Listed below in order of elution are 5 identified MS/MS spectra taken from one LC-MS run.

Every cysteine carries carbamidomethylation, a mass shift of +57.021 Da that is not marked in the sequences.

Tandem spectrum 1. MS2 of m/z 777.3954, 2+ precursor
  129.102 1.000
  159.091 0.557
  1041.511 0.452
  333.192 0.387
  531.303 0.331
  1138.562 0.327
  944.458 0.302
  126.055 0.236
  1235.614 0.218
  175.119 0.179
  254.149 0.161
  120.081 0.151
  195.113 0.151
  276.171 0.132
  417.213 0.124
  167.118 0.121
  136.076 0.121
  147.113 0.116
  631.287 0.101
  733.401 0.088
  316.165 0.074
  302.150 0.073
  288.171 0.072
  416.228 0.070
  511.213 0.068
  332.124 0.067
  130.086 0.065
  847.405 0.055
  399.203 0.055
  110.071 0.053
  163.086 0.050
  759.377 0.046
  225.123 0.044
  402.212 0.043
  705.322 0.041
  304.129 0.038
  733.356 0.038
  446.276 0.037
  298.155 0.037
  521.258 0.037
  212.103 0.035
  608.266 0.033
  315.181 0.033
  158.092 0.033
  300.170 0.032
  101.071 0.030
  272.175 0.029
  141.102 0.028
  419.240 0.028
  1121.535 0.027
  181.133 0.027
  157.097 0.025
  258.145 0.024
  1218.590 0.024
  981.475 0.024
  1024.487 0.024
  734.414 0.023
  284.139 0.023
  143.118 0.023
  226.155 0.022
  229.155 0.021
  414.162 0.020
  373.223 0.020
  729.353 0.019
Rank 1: [+43.0058]-FKPPPPNSDIGWR
Posterior probability: 0.99
Other possibilities: -
Explained intensity: 50%; Cleavages seen: 8 of 12; Protein: Glutamate--cysteine ligase catalytic subunit (GCLC, P48506); Organism: Homo sapiens
Identified fragments:
175.119 → y1
531.303 → y4
733.356 → y6
847.405 → y7
944.458 → y8
1041.511 → y9
521.258 → y9(2+)
1138.562 → y10
1235.614 → y11
416.228 → b3
158.092 → y1-17
1024.487 → y9-17
1121.535 → y10-17
1218.590 → y11-17
302.150 → b2-17
399.203 → b3-17
402.212 → b7-18(2+)
163.086 → a1
167.118 → int. PP-28
195.113 → int. PP
212.103 → int. PN
226.155 → int. KP
414.162 → int. PNSD
511.213 → int. PPNSD
608.266 → int. PPPNSD
120.081 → imm. F
159.091 → imm. W

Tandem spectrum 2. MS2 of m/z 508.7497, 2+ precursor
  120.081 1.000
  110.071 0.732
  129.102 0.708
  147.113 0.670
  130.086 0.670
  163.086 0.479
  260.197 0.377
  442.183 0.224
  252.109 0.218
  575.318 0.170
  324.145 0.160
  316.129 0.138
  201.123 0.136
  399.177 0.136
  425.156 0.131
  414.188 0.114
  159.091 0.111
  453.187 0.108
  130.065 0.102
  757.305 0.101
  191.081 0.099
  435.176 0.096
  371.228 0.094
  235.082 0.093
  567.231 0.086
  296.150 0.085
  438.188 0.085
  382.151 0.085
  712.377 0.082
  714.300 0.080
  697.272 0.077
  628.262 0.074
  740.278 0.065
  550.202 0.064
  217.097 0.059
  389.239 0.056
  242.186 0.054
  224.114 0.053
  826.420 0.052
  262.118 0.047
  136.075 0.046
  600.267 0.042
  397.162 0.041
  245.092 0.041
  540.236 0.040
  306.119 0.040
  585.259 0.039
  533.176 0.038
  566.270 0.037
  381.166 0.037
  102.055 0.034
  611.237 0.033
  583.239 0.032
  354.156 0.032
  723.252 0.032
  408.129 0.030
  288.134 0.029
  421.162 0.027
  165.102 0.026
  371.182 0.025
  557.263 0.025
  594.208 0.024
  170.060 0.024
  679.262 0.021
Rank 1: [+43.0058]-FNHWELK
Posterior probability: 0.99
Other possibilities: -
Explained intensity: 83%; Cleavages seen: 6 of 6; Protein: Bifunctional glutamate/proline--tRNA ligase (EPRS1, P07814); Organism: Homo sapiens
Identified fragments:
147.113 → y1
260.197 → y2
389.239 → y3
575.318 → y4
712.377 → y5
826.420 → y6
191.081 → b1
442.183 → b3
628.262 → b4
757.305 → b5
129.102 → y1-18
130.086 → y1-17
242.186 → y2-18
371.228 → y3-18
425.156 → b3-17
611.237 → b4-17
306.119 → b4-17(2+)
740.278 → b5-17
163.086 → a1
414.188 → a3
600.267 → a4
224.114 → int. NH-28
252.109 → int. NH
288.134 → int. WE-28
296.150 → int. HW-28
316.129 → int. WE
324.145 → int. HW
435.176 → int. HWE-18
438.188 → int. NHW
453.187 → int. HWE
566.270 → int. HWEL
567.231 → int. NHWE
102.055 → imm. E
110.071 → imm. H
120.081 → imm. F
159.091 → imm. W

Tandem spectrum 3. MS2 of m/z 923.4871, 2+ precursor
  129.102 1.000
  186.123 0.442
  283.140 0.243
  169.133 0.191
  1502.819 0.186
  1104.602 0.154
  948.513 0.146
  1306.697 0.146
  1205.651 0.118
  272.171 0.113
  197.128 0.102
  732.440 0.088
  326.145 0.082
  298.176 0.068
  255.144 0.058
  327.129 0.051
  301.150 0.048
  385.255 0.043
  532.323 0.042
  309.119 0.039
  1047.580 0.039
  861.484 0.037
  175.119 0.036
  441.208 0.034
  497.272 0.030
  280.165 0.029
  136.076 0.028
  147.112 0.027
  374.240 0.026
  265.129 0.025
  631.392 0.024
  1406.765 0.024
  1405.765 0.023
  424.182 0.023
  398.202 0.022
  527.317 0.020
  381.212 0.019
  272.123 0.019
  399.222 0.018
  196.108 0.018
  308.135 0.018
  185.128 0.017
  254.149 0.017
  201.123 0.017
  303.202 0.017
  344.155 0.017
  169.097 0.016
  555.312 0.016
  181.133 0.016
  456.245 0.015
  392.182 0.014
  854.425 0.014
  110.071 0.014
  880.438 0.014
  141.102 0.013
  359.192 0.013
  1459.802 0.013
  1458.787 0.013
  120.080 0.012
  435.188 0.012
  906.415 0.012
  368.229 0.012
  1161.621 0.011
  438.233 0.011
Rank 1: [+43.0058]-N[+0.9840]GKPVTTGVSETVFLPR
Posterior probability: 0.99
Other possibilities: -
Explained intensity: 39%; Cleavages seen: 14 of 16; Protein: HLA class II histocompatibility antigen, DR alpha chain (HLA-DRA, P01903); Organism: Homo sapiens
Identified fragments:
175.119 → y1
272.171 → y2
385.255 → y3
532.323 → y4
631.392 → y5
732.440 → y6
861.484 → y7
948.513 → y8
1047.580 → y9
1104.602 → y10
1205.651 → y11
1306.697 → y12
1405.765 → y13
1502.819 → y14
344.155 → b3
441.208 → b4
255.144 → y2-17
368.229 → y3-17
326.145 → b3-18
327.129 → b3-17
424.182 → b4-17
280.165 → int. PVT-18
298.176 → int. PVT
359.192 → int. VTTG
399.222 → int. PVTT
456.245 → int. PVTTG
555.312 → int. PVTTGV
120.080 → imm. F
1406.765 → y13 13C

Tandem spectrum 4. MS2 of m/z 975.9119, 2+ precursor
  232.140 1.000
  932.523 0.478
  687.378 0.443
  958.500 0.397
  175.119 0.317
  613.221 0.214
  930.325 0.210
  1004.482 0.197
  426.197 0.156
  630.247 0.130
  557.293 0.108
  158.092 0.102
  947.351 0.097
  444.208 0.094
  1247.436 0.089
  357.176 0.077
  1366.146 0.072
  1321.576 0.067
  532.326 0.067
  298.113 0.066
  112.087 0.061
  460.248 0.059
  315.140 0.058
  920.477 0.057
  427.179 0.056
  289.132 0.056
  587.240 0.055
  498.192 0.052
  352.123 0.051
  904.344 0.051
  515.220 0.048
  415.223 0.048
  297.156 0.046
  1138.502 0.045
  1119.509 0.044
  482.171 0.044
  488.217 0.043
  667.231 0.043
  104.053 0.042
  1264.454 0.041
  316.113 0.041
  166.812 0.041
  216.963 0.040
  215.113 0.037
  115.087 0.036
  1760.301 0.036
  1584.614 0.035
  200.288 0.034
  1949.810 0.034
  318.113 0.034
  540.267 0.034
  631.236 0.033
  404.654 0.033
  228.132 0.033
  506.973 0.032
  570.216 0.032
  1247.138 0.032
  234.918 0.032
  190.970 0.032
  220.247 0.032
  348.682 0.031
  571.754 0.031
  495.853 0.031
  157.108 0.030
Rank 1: [+43.0058]-RDAEDAMDAMDGAVLDGR
Posterior probability: 0.99
Other possibilities: -
Explained intensity: 57%; Cleavages seen: 9 of 17; Protein: Serine/arginine-rich splicing factor 2 (SRSF2, Q01130); Organism: Homo sapiens
Identified fragments:
175.119 → y1
232.140 → y2
460.248 → y4
687.378 → y7
1004.482 → y10
1119.509 → y11
1321.576 → y13
315.140 → b2
515.220 → b4
630.247 → b5
947.351 → b8
1264.454 → b11
157.108 → y1-18
158.092 → y1-17
215.113 → y2-17
298.113 → b2-17
498.192 → b4-17
613.221 → b5-17
930.325 → b8-17
1247.436 → b11-17
228.132 → int. GAV
316.113 → int. DAE
318.113 → int. DAM
104.053 → imm. M
112.087 → imm. R-17

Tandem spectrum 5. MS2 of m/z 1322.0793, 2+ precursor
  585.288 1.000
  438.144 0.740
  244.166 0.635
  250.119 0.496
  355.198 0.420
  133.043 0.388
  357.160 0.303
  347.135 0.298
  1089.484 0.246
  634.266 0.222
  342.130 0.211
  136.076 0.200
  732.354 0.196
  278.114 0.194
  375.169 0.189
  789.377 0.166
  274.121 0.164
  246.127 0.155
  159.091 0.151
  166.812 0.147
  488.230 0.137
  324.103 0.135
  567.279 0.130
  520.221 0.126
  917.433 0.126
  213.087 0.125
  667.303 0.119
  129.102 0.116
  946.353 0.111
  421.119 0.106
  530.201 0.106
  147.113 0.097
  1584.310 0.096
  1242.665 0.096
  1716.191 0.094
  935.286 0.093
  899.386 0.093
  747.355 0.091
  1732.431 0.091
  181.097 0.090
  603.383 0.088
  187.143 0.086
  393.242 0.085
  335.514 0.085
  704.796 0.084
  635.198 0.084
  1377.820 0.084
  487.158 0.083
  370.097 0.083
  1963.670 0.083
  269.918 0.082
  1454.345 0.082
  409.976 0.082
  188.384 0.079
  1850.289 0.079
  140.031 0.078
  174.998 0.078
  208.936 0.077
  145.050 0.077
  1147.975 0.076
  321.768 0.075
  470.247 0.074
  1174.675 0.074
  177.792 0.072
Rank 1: NYCLTLWCENTVGDQGFPDEPK
Posterior probability: 0.90
Other possibilities: -
Explained intensity: 67%; Cleavages seen: 10 of 21; Protein: Neutrophil cytosol factor 2 (NCF2, P19878); Organism: Homo sapiens
Identified fragments:
147.113 → y1
244.166 → y2
488.230 → y4
585.288 → y5
732.354 → y6
789.377 → y7
917.433 → y8
1089.484 → y10
278.114 → b2
438.144 → b3
129.102 → y1-18
355.198 → y3-18
567.279 → y5-18
421.119 → b3-17
634.266 → b5-18
747.355 → b6-18
250.119 → a2
213.087 → int. PD
246.127 → int. CL-28
274.121 → int. CL
324.103 → int. YC
342.130 → int. PDE
357.160 → int. CLT-18
375.169 → int. CLT
133.043 → imm. C(cam)
136.076 → imm. Y
159.091 → imm. W

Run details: Sampled organism(s): Homo sapiens. The enzyme used for digestion was trypsin. Fragmented using HCD.